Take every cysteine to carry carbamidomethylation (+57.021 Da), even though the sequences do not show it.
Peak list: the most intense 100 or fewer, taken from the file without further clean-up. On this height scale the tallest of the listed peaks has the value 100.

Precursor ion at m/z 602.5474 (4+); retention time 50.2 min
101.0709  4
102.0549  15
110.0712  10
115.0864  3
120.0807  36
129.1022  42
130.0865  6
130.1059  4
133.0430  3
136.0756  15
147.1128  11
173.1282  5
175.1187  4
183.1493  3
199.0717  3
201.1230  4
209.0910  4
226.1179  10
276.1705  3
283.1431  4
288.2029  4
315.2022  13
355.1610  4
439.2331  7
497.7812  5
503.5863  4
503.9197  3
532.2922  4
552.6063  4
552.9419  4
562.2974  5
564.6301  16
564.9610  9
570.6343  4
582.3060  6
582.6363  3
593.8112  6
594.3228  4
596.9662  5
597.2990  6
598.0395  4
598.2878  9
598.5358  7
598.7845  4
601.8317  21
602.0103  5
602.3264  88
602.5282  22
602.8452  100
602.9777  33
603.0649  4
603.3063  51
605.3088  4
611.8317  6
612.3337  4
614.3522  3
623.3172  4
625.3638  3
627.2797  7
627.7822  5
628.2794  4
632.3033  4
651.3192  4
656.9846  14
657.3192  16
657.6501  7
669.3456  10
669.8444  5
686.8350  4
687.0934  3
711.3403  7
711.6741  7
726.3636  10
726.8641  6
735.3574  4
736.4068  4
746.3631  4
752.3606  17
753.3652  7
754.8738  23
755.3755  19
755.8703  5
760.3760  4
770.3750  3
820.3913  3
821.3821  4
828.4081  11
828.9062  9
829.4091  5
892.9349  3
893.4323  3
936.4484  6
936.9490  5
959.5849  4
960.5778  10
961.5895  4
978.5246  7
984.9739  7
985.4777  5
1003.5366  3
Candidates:
1. KFYPSEFGNDVDRTHAVEPAK (very high)
Mods: none | Molecular formula: C108H159N29O34 | Monoisotopic mass: 2406.1604 Da | Precursor mass error: +0.0 ppm | Explained intensity: 46% | Backbone bonds with an ion: 13 of 20
Fragment matches: 102.0549 = imm(E), 110.0712 = imm(H), 120.0807 = imm(F), 129.1022 = y1-H2O+, 130.0865 = y1-NH3+, 130.1059 = y1-H2O+ iso1, 136.0756 = imm(Y), 147.1128 = y1+, 201.1230 = y2-NH3+, 276.1705 = b2+, 315.2022 = y3+, 439.2331 = b3+, 503.5863 = y14+++, 503.9197 = y14+++ iso1, 552.6063 = y15+++, 552.9419 = y15+++ iso1, 562.2974 = y10++, 598.0395 = prec-H2O++++, 598.2878 = prec-NH3++++, 598.5358 = prec-NH3++++ iso1, 598.7845 = prec-NH3++++ iso2, 605.3088 = b5-H2O+, 611.8317 = y11++, 612.3337 = y11++ iso1, 614.3522 = y6+, 623.3172 = b5+, 656.9846 = y18+++, 657.3192 = y18+++ iso1, 657.6501 = y18+++ iso2, 669.3456 = y12++, 669.8444 = y12++ iso1, 711.3403 = y19+++, 711.6741 = y19+++ iso1, 726.3636 = y13++, 726.8641 = y13++ iso1, 746.3631 = y14-NH3++, 752.3606 = b6+, 753.3652 = b6+ iso1, 754.8738 = y14++, 755.3755 = y14++ iso1, 755.8703 = y14++ iso2, 828.4081 = y15++, 828.9062 = y15++ iso1, 829.4091 = y15++ iso2, 892.9349 = y16++, 893.4323 = y16++ iso1, 936.4484 = y17++, 936.9490 = y17++ iso1, 984.9739 = y18++, 985.4777 = y18++ iso1

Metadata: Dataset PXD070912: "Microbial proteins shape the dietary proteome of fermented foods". Sample conditions: material: tempeh; extract: SDS lysate, S-Trap tryptic peptides. Digestion enzyme: trypsin. Acquired on Orbitrap Exploris 480 with HCD.